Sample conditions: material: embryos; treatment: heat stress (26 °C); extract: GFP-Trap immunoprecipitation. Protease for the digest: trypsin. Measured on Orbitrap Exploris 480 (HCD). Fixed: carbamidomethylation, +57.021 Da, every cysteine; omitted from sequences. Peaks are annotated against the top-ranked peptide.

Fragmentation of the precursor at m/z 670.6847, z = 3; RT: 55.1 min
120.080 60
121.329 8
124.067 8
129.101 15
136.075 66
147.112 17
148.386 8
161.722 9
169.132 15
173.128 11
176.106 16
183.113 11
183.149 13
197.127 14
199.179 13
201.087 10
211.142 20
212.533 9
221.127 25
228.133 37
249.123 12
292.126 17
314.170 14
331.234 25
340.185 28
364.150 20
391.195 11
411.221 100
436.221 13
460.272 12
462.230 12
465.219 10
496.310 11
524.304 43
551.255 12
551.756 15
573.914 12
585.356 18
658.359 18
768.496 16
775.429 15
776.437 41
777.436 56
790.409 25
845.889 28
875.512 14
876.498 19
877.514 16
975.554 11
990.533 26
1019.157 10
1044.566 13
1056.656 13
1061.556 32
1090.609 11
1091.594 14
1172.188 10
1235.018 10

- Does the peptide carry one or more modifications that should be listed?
  Negative.

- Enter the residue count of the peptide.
  Length: 17 residues.

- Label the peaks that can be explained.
  y1-H2O+ = 129.101, imm. Y = 136.075, y1+ = 147.112, b2+ = 228.133, b3+ = 391.195, b4+ = 462.230, b6+ = 658.359, y6+ = 790.409, y8+ = 990.533, y9+ = 1061.556

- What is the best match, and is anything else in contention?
  LNYAPVYQASLCQLIEK, confident

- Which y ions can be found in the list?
  y1, y6, y8 and y9.

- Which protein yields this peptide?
  PolyA-specific ribonuclease subunit panl-2 (panl-2, P53015), residues 624 to 640.